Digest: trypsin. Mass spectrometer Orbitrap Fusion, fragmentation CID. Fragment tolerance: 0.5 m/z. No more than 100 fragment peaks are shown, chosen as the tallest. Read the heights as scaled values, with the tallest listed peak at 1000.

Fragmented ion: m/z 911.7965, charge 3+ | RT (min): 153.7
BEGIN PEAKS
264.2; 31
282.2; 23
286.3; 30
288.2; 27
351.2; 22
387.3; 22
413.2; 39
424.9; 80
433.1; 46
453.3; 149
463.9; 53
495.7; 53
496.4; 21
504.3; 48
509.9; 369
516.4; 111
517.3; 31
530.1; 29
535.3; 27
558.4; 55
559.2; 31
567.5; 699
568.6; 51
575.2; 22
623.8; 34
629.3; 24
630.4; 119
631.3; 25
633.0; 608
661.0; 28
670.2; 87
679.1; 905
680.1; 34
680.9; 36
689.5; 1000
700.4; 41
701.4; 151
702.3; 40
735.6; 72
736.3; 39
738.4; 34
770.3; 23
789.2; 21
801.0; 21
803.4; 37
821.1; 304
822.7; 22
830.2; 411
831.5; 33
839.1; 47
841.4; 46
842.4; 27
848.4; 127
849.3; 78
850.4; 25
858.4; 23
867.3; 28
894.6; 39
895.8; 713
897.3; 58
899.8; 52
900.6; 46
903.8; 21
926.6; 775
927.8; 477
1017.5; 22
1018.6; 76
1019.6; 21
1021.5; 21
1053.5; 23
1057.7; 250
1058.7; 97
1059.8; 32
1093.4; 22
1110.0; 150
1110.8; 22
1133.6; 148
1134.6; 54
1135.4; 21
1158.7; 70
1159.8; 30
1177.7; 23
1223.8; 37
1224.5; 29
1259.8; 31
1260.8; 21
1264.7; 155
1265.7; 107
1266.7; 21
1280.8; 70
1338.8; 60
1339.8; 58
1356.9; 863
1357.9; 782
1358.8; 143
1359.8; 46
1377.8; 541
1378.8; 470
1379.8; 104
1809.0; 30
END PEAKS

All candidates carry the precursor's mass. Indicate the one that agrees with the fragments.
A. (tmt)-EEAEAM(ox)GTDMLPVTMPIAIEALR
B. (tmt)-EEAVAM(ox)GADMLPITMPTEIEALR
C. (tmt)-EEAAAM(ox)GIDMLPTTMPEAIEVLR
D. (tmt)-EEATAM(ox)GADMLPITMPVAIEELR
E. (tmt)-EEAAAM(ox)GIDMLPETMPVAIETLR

Choice C, (tmt)-EEAAAM(ox)GIDMLPTTMPEAIEVLR.

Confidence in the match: 0.99
What each peak is:
689.5,b(11)^2
679.1,y(12)^2
1356.9,y(12)
1357.9,y(12) 13C
926.6,y(8)
895.8,b(15)-H2O^2
567.5,b(9)^2
633.0,b(10)^2
1377.8,b(11)
927.8,y(8) 13C
1378.8,b(11) 13C
830.2,b(14)-H2O^2
509.9,b(8)^2
1057.7,y(9)
1264.7,b(10)
701.4,b(5)
1110.0,b(19)^2
453.3,b(7)^2
1133.6,b(9)
848.4,b(6)
630.4,b(4) or y(11)^2
516.4,y(4)
1265.7,b(10) 13C
1058.7,y(9) 13C
670.2,y(12)-H2O^2 or y(12)-NH3^2
849.3,b(6) 13C
1018.6,b(8)
735.6,y(13)^2
1158.7,y(10)
1338.8,y(12)-H2O
1134.6,b(9) 13C
463.9,y(8)^2
839.1,b(14)^2
702.3,b(5) 13C
1223.8,b(21)^2
517.3,y(4) 13C
1259.8,y(11)
1159.8,y(10) 13C
288.2,y(2)
858.4,y(15)^2
387.3,y(3)
1019.6,b(8) 13C
1260.8,y(11) 13C
801.0,y(14)^2